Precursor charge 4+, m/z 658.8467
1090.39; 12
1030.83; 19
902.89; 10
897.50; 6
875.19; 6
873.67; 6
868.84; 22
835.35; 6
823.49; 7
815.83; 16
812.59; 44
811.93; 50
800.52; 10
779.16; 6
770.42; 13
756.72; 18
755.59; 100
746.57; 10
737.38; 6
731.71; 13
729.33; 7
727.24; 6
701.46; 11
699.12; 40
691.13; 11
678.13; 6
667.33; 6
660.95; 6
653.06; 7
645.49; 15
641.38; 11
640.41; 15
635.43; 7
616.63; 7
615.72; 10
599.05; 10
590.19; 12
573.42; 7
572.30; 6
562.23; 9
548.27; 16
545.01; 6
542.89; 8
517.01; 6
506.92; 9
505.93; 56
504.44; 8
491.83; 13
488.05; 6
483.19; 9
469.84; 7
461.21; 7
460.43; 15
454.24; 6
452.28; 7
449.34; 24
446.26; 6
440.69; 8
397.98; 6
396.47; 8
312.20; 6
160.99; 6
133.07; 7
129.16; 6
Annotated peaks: 573.42 [y5], 701.46 [y7 +AG], 699.12 [y13^2], 755.59 [y14^2 +L], 811.93 [y15^2 +I], 868.84 [y16^2 +L], 1090.39 [y20^2], 815.83 [y22^3 +HK], 454.24 [b4], 737.38 [b7 +PDA], 897.50 [b8 +C(cam)], 449.34 [b8^2], 505.93 [b9^2 +L], 562.23 [b10^2 +I], 873.67 [b15^2], 1030.83 [b19^2], 746.57 [y14-H2O^2], 800.52 [b14-H2O^2], 160.99 [a2], 460.43 [y4 or y13-H2O^3]
Call: STHKPDAC(cam)LILQRPQGEAGLVEGR [0.90]
Mods: carbamidomethylation on C8
Theoretical neutral mass: 2631.3551 Da
Bond coverage: 10 of 23
Observed mass: 2631.358 Da

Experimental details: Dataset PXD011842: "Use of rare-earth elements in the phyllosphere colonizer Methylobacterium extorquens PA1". In terms of species, the sample is from Methylorubrum extorquens PA1. Recorded for this sample: strain: PA1; material: bacterial cells. Proteins were proteolysed with trypsin. Acquired on Orbitrap Fusion with HCD. The fragment scans are low resolution (about ±0.5 m/z).